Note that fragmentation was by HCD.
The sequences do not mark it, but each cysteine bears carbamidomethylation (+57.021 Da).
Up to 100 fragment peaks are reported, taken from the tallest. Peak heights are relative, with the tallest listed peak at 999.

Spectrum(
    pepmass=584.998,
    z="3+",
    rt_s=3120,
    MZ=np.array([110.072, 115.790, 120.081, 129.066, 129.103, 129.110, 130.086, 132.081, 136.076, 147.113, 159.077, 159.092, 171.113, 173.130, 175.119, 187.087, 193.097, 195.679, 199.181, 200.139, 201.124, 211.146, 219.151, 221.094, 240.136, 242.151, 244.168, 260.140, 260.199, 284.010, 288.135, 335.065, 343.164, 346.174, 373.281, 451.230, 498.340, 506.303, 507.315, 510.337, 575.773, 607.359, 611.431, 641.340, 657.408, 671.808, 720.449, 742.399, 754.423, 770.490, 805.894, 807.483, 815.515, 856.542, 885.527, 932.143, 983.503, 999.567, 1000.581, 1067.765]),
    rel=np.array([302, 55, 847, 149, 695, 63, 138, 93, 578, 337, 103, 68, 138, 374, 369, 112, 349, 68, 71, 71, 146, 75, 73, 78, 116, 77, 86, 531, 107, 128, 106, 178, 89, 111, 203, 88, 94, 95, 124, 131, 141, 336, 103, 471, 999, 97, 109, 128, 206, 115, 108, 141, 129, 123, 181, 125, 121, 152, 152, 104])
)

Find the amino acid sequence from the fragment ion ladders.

A precursor at m/z 584.998 with charge 3+ means a neutral mass of 1751.972 Da.

y ions: C-terminus first, starting mass water plus a proton (19.018):
y1 147.113: +128.095 = K
y2 260.199: +113.086 = L/I
y3 373.281: +113.082 = L/I
y4 510.337: +137.056 = H
y5 657.408: +147.071 = F
y6 770.490: +113.082 = L/I
y7 885.527: +115.037 = D
y8 999.567: +114.040 = N
Remainder from the last y ion to MH+: 753.41 = a stretch that the mass alone does not identify

b ions read from the N-terminal end; the starting point is a proton (1.007):
b(n) 641.340: +640.333 = a stretch that the mass alone does not identify
b(n) 754.423: +113.083 = L/I
b(n) 983.503: +229.080 = a gap that could be D + N

The steps fix <gap 640.333>LNDLFHLLK, where a mass stands for residues that they leave open. Leu and Ile weigh the same, so both are written L.

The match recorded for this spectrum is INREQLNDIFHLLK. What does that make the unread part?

The gap of 640.333 is INREQ, calculated 640.329.
Whole peptide: calculated 1751.968 Da, measured 1751.972.

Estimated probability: 99%
Fragment matches: 657.408 y5+; 120.081 imm. F; 129.103 y1-H2O+; 641.340 b5+; 147.113 y1+; 110.072 imm. H; 754.423 b6+; 373.281 y3+; 885.527 y7+; 999.567 y8+; 130.086 y1-NH3+; 510.337 y4+; 983.503 b8+; 770.490 y6+; 260.199 y2+; 343.164 internal LND; 200.139 a2+